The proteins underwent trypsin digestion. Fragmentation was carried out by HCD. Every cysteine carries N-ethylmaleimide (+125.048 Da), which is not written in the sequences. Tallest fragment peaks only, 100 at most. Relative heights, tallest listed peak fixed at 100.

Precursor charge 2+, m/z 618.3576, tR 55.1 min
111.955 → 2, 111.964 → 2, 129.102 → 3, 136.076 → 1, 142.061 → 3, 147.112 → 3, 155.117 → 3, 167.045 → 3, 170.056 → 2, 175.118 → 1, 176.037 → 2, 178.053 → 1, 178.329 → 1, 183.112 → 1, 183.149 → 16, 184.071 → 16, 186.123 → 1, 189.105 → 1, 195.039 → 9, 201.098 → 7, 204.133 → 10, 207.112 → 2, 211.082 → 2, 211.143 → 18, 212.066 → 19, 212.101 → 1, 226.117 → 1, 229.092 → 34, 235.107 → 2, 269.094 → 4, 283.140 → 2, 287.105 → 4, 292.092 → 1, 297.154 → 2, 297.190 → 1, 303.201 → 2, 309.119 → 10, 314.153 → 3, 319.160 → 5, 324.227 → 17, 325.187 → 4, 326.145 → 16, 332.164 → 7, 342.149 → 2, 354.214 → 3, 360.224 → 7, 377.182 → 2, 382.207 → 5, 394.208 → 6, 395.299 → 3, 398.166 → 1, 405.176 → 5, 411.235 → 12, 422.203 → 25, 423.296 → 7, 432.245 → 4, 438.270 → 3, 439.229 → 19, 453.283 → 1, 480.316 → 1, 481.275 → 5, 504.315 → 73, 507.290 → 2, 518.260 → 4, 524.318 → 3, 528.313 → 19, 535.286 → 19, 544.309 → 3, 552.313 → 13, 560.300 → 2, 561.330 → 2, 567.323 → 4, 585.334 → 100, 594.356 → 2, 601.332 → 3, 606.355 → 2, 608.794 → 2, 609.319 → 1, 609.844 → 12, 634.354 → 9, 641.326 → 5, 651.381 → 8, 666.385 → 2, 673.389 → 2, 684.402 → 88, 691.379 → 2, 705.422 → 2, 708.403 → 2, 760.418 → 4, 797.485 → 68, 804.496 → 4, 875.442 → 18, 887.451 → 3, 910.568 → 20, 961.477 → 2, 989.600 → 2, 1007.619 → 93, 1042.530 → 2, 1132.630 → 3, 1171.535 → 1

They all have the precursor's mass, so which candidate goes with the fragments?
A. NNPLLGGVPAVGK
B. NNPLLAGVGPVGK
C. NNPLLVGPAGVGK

It's C: NNPLLVGPAGVGK. For the b and y ions, the match counts are 13 for A, 13 for B and 17 for C.

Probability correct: 0.99
Identified fragments: 129.102 -> y1-H2O+; 147.112 -> y1+; 183.149 -> int(PL-CO); 186.123 -> y2-H2O+; 201.098 -> a2+; 204.133 -> y2+; 211.082 -> b2-H2O+; 211.143 -> int(PL); 212.066 -> b2-NH3+; 212.101 -> int(NP); 226.117 -> int(GPA); 229.092 -> b2+; 283.140 -> int(GPAG); 303.201 -> y3+; 309.119 -> b3-NH3+; 324.227 -> int(PLL); 325.187 -> int(NPL); 326.145 -> b3+; 360.224 -> y4+; 382.207 -> int(PAGVG); 411.235 -> a4+; 422.203 -> b4-NH3+; 423.296 -> int(PLLV); 438.270 -> int(NPLL); 439.229 -> b4+; 480.316 -> int(PLLVG); 504.315 -> y11++; 524.318 -> a5+; 528.313 -> y6+; 535.286 -> b5-NH3+; 552.313 -> b5+; 585.334 -> y7+; 609.844 -> parent-NH3++; 634.354 -> b6-NH3+; 651.381 -> b6+; 684.402 -> y8+; 691.379 -> b7-NH3+; 708.403 -> b7+; 797.485 -> y9+; 910.568 -> y10+; 1007.619 -> y11+